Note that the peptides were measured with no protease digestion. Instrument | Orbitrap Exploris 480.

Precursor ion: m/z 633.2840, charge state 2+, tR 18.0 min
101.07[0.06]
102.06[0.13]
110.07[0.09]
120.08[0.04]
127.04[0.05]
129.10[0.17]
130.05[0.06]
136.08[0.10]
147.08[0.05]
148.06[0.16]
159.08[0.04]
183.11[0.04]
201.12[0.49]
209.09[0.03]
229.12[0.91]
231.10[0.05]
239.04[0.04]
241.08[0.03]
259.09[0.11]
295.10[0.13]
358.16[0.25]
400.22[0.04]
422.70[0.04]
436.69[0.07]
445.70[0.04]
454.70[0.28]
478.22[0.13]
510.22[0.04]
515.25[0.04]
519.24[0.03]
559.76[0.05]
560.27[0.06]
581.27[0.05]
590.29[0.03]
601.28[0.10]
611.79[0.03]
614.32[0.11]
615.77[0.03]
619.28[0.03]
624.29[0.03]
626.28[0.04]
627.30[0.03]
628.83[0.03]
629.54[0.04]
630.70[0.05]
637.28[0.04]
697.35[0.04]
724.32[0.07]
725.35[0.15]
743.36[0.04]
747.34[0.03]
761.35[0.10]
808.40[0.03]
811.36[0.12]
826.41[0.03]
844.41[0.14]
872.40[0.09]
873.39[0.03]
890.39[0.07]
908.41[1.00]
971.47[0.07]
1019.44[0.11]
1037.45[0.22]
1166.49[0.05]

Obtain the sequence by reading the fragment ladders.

Precursor (2+) at m/z 633.2840: neutral mass 1264.553 Da.

y ladder as read from the C-terminus, with water plus a proton (19.018) as the base:
y1 148.06: +129.04 = E
y2 295.10: +147.04 = M(+15.99)
y 637.28: +342.18 = maybe R + W; order not shown
y 724.32: +87.04 = S
y 811.36: +87.04 = S
y 908.41: +97.05 = P
y 1037.45: +129.04 = E
y 1166.49: +129.04 = E
The last y ion falls 99.07 short of MH+, which corresponds to V

With a proton (1.007) as the starting point, the b ladder from the N-terminus reads:
b2 229.12: +228.11 = maybe D + L/I, or E + V, or M + P; order not shown
b3 358.16: +129.04 = E
b 872.40: +514.24 = residues not identified by this step
b 971.47: +99.07 = V
How far from the last b ion to MH+ minus water? 276.08 = maybe E + M(+15.99); order not shown

From b 872.40, y 637.28 and the neutral mass: 243.11 = maybe D + K, or G + W; order not shown

Together the steps give VEEPSS[gap 243.11]VM[Oxidation]E, with each open stretch written as its mass.

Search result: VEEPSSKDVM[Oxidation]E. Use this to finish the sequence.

KD weighs 243.122, for the gap of 243.11.
Calculated mass 1264.549 Da; observed 1264.553 Da.

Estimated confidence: secure
Labelled peaks: imm(E) 102.06, y1-H2O 130.05, y1 148.06, a2 201.12, b2 229.12, y2-CH4SO 231.10, EE-H2O internal 241.08, EE internal 259.09, y2 295.10, b3 358.16, PSSK internal 400.22, y8-H2O++ 445.70, y8++ 454.70, y9-H2O++ 510.22, y9++ 519.24, b10++ 559.76, precursor-CH4SO++ 601.28, PSSKDV internal 614.32, y5-H2O 619.28, y5 637.28, y6 724.32, y7 811.36, a8 844.41, b8 872.40, y8-H2O 890.39, y8 908.41, b9 971.47, y9-H2O 1019.44, y9 1037.45, y10 1166.49